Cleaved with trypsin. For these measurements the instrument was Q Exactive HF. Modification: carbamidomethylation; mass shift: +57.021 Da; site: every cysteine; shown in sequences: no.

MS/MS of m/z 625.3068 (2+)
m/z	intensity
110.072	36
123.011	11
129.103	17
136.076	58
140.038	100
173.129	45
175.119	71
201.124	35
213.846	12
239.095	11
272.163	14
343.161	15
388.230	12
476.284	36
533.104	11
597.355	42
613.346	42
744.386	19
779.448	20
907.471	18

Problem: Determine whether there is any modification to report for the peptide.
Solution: No, nothing to report.

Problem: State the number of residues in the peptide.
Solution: Length: 10 residues.

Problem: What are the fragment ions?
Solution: 175.12: y1 +R | 476.28: y4 +LST | 613.35: y5 +H | 744.39: y6 +M | 343.16: b3 +LND | 173.13: internal LS-CO | 201.12: internal LS | 110.07: immonium H | 136.08: immonium Y

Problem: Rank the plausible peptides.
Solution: LNDYMHLSTR [very high]

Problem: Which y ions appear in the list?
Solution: y1, y4, y5 and y6.

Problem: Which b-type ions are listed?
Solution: b3.

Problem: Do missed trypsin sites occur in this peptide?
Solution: None were missed.

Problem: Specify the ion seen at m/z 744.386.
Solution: m/z 744.386 corresponds to y6, i.e. the last 6 residues (MHLSTR), charge 1+.